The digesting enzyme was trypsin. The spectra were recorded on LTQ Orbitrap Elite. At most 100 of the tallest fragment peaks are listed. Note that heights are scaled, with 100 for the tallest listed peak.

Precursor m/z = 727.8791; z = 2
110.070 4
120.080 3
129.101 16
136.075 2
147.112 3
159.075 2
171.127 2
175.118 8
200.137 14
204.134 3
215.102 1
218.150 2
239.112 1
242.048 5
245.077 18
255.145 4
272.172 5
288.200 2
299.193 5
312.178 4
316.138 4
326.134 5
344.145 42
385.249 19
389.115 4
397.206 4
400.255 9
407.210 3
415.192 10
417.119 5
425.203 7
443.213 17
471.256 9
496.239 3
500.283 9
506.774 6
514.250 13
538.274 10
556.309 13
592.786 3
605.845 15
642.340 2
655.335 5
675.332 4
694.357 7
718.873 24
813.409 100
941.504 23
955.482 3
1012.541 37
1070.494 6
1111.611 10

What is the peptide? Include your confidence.
EDVVAKPTDDIPR
Confidence in the match: 99%

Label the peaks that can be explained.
{"y1": 175.118, "y2": 272.172, "y4": 500.283, "y7": 813.409, "y7++": 407.210, "y8": 941.504, "y8++": 471.256, "y9": 1012.541, "y9++": 506.774, "y10": 1111.611, "y10++": 556.309, "y11++": 605.845, "b2": 245.077, "b3": 344.145, "b4": 443.213, "b5": 514.250, "b6": 642.340, "b10": 1070.494, "y2-NH3": 255.145, "b3-H2O": 326.134, "b4-H2O": 425.203, "b5-H2O": 496.239, "precursor-H2O++": 718.873, "internal-AK": 200.137, "internal-DV": 215.102}

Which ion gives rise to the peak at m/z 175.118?
The peak at m/z 175.118 comes from y1, that is, the last residue (R), charge 1+.

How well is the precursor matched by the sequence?
theoretical_mz=727.8779; error=+1.6 ppm.